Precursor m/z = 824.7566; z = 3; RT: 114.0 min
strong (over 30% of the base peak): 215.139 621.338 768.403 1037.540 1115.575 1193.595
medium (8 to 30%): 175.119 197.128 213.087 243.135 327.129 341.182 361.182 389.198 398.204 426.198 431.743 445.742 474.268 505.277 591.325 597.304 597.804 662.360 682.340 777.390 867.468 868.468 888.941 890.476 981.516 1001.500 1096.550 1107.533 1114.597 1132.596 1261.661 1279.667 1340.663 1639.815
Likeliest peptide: unassigned
Neutral mass: 2471.248 Da

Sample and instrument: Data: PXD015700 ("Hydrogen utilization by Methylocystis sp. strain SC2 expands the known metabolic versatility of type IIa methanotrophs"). Sample from Methylocystis hydrogenophila. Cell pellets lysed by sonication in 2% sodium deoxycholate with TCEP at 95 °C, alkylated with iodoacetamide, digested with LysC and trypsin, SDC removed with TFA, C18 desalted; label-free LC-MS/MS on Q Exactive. Conditions of this sample: strain: SC2; material: cells. Digestion: trypsin. The peptides were measured on Q Exactive.